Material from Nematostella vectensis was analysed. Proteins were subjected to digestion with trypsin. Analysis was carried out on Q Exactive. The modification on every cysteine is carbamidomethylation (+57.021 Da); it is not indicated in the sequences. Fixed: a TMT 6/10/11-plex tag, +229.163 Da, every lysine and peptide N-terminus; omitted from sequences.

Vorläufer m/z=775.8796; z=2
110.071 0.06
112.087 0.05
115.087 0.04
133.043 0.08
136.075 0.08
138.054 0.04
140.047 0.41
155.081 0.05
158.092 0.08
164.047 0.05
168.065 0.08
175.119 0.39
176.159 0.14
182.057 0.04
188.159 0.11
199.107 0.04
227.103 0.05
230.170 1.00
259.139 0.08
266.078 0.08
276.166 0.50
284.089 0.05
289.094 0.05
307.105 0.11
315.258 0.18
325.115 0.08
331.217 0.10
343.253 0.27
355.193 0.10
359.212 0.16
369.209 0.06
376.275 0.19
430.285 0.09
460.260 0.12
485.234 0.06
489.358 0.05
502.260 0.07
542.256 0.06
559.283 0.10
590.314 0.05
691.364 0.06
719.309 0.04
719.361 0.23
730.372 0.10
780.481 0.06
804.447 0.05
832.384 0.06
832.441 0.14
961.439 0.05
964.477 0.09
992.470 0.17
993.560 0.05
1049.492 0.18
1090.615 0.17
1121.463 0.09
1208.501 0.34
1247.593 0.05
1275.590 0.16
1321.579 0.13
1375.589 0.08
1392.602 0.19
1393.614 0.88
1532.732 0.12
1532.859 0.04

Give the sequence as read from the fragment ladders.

Taking the precursor at m/z 775.8796 with its charge of 2+, we get a neutral mass of 1549.745 Da.

y ions, from the C-terminus, starting at water plus a proton (19.018):
y1 175.119: +156.101 = R
y2 276.166: +101.047 = T
y4 502.260: +226.094 = a gap consistent with E + P
y5 559.283: +57.023 = G
y6 719.309: +160.026 = C(+57.02)
y8 961.439: +242.130 = a gap consistent with E + L/I
y9 1121.463: +160.024 = C(+57.02)
y10 1208.501: +87.038 = S
Last y -> MH+ (whole peptide): 342.25 = L/I with the terminal +229.16

For the b series, read from the N-terminus and start from a proton (1.007):
b1 343.253: +342.246 = L/I with the terminal +229.16
b2 430.285: +87.032 = S
b3 590.314: +160.029 = C(+57.02)
b4 719.361: +129.047 = E
b5 832.441: +113.080 = L/I
b6 992.470: +160.029 = C(+57.02)
b7 1049.492: +57.022 = G
b9 1275.590: +226.098 = a gap consistent with E + P
Spacing between the final b ion and MH+ minus water: 257.15 = a gap consistent with R + T

Putting the steps together: LSCELCG[226.098]TR. This is not a full sequence. Each L may be isoleucine.

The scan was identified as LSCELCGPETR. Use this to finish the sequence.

- PE: calculated 226.095, observed 226.098
Its calculated mass is 1549.743 Da, and the precursor gives 1549.745.

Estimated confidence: confident, 99%
Peaks accounted for:
175.119 → y1
276.166 → y2
502.260 → y4
559.283 → y5
719.309 → y6
961.439 → y8
1121.463 → y9
1208.501 → y10
343.253 → b1
430.285 → b2
590.314 → b3
719.361 → b4
832.441 → b5
992.470 → b6
1049.492 → b7
1275.590 → b9
158.092 → y1-NH3
259.139 → y2-NH3
485.234 → y4-NH3
542.256 → y5-NH3
315.258 → a1
691.364 → a4
804.447 → a5
964.477 → a6
1247.593 → a9
112.087 → imm. R-NH3
133.043 → imm. C(cam)
230.170 → intact tag